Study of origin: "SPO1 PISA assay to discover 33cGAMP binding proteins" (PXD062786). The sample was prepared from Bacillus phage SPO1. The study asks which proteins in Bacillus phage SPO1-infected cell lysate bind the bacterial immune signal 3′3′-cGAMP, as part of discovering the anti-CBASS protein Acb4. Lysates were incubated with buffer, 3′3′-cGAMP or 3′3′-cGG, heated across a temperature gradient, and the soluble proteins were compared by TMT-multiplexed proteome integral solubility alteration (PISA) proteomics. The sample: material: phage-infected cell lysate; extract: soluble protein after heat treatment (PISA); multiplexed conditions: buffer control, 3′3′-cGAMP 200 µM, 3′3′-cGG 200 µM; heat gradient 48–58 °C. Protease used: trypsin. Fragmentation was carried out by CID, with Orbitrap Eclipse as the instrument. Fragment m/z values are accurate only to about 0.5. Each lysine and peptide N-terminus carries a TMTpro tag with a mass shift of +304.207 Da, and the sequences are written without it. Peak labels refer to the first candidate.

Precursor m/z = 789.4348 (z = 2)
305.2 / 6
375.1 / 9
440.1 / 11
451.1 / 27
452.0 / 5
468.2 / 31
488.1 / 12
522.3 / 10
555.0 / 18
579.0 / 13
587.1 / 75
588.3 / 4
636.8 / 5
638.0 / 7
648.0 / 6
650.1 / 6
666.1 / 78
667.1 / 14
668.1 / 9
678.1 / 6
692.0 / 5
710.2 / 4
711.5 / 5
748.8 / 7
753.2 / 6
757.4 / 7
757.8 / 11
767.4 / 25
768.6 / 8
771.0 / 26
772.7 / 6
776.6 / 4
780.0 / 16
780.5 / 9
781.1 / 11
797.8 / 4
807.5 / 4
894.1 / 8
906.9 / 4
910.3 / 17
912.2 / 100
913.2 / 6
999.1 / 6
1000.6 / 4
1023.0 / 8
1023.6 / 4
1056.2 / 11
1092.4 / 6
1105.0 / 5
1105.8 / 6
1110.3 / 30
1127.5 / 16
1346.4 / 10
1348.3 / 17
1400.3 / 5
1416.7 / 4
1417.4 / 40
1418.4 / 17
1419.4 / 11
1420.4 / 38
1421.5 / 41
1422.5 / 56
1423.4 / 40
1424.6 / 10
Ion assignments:
- y1, 451.1
- y2, 522.3
- y3, 579.0
- y4, 666.1
- y6, 910.3
- y8, 1110.3
- b1, 468.2
- b2, 555.0
- b5, 912.2
- b6, 999.1
- b7, 1056.2
- b8, 1127.5
- y4-H2O, 648.0
- y8-H2O, 1092.4
- b3-H2O, 650.1
- b5-H2O, 894.1
- a1, 440.1
- prec-H2O++, 780.0
- y1 13C, 452.0
- y4 13C, 667.1
- b5 13C, 913.2
Sequence: YSLEDSGAK (99%)
Modified residues: only the fixed ones; Elemental formula: C57[13C]14H114N12[15N]4O23; Calculated monoisotopic mass: 1576.8594 Da; Precursor mass error: -2.7 ppm; Matched intensity: 42%; Backbone bonds with an ion: 7 of 8; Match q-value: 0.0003; Order not shown by the fragments: E4-D5